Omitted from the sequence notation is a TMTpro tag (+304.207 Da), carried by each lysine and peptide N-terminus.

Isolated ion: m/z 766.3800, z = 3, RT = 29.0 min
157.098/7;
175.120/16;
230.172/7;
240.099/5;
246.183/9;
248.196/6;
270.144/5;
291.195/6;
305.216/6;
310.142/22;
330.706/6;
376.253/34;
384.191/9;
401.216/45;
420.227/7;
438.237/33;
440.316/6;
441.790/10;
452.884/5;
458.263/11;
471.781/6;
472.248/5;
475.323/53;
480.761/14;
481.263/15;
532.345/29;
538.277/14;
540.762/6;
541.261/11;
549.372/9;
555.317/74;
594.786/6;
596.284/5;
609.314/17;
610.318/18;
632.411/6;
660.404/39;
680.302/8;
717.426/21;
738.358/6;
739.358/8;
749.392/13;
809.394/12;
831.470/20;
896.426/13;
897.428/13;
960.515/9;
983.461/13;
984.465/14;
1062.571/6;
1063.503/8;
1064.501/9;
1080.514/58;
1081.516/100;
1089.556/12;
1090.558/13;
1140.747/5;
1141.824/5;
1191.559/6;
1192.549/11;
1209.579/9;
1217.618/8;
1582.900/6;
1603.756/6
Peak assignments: [(157.098, "VG internal"), (175.120, "y1"), (305.216, "tag ion"), (376.253, "b1"), (384.191, "y3-NH3"), (401.216, "y3"), (475.323, "b2"), (532.345, "b3"), (538.277, "y4"), (540.762, "y10^2"), (609.314, "y5"), (632.411, "a4"), (660.404, "b4"), (717.426, "b5"), (738.358, "y6"), (809.394, "y7"), (831.470, "b6"), (896.426, "y8"), (897.428, "y8+i"), (960.515, "b7"), (983.461, "y9"), (984.465, "y9+i"), (1080.514, "y10"), (1089.556, "b8"), (1090.558, "b8+i"), (1217.618, "b9")]
Rank 1: AVGQGNEEQPSSAEAHPER (confident)
Mods: only the fixed ones | Theoretical neutral mass: 2296.1005 Da | Precursor mass error: +7.7 ppm | Share of listed intensity explained: 49% | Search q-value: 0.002 | Protein's organism: Mus musculus | Observed mass: 2296.118 Da

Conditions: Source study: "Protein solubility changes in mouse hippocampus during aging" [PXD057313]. Source species: Mus musculus. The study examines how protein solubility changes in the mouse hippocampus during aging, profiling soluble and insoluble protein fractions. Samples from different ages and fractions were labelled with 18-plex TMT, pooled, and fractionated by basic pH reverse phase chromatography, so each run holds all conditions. Sample conditions: run type: fraction series; material: hippocampus; fraction: 10. Digestion: trypsin. The spectra come from Orbitrap Exploris 480, and fragmentation was by HCD.